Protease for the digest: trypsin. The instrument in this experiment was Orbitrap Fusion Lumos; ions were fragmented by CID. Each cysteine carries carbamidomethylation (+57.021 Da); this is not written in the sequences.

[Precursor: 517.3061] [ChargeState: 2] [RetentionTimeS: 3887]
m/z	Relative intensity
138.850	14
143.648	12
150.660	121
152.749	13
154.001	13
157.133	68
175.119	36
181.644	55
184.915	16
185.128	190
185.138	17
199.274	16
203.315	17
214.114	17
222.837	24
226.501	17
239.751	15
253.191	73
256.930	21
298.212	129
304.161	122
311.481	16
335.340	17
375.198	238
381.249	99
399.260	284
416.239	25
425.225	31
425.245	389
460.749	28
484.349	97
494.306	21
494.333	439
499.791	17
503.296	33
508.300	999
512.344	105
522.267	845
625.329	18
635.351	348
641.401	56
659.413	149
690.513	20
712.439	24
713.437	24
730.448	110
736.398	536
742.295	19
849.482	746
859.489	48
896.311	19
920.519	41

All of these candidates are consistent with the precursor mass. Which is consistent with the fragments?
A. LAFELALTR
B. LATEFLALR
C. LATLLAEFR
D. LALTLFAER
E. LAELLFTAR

D: LALTLFAER.

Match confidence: firm
Fragment ions: 508.300 = precursor-H2O(2+) | 522.267 = y4 | 849.482 = y7 | 736.398 = y6 | 494.333 = b5-H2O | 425.245 = y7(2+) | 635.351 = y5 | 399.260 = b4 | 375.198 = y3 | 185.128 = b2 | 659.413 = b6 | 298.212 = b3 | 304.161 = y2 | 730.448 = b7 | 512.344 = b5 | 381.249 = b4-H2O | 484.349 = a5 | 157.133 = a2 | 641.401 = b6-H2O | 859.489 = b8 | 920.519 = y8 | 175.119 = y1 | 416.239 = y7-H2O(2+) | 712.439 = b7-H2O